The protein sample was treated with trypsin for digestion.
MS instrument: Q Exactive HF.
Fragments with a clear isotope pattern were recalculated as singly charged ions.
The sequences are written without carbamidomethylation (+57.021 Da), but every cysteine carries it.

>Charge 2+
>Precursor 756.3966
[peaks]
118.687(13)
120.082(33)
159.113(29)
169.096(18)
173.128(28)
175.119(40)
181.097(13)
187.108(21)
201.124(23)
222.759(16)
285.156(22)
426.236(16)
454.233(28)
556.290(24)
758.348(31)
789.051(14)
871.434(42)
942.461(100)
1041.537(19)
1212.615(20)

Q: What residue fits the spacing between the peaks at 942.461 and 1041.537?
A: Gap of 99.076 observed, consistent with residue mass 99.068 for valine (V).

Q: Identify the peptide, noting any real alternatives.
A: VSLGNVALSDFYAR
Estimated confidence: 99%
Other candidates: n/a

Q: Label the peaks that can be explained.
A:
120.082  Imm-F
159.113  a2
169.096  b2-H2O
173.128  int. SL-CO
175.119  y1
187.108  b2
201.124  int. SL
285.156  int. LGN
454.233  b5-NH3
556.290  y4
758.348  y6
871.434  y7
942.461  y8
1041.537  y9

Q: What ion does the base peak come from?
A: The peak at m/z 942.461 is y8: the last 8 residues (ALSDFYAR), charge 1+.